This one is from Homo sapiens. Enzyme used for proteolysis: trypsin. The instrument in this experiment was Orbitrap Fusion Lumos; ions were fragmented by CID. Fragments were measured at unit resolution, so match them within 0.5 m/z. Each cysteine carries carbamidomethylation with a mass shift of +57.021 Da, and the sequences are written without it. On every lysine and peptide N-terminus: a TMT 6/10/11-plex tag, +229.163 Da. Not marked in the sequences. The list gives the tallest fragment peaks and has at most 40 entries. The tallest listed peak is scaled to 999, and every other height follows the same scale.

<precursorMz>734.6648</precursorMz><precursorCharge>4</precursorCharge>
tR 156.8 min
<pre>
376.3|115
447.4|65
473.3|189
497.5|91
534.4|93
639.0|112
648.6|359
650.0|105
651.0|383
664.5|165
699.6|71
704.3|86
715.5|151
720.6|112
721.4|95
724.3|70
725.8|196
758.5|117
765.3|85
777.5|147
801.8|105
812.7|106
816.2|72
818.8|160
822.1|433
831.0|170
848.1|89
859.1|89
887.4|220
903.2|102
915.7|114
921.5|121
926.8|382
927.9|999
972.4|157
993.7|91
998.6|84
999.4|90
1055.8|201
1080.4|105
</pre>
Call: GYTLLSEGIDEMVGIIYKPK and a sodium ion in place of a proton (+21.982 Da), position not fixed by the fragments, probability 0.90
Protein: U5 small nuclear ribonucleoprotein 200 kDa helicase (SNRNP200, O75643)
Protein positions: 86-105
Peaks accounted for:
- 376.3: y1+
- 473.3: y2+
- 497.5: y4++ or b7++
- 639.0: y7++
- 648.6: y13+++
- 651.0: b10++
- 664.5: b4+
- 715.5: b11++
- 720.6: y15+++
- 777.5: b5+
- 818.8: y10++
- 859.1: b14++
- 887.4: y11++
- 915.7: b15++
- 972.4: y13++ or b16++
- 993.7: y4+
- 1080.4: y15++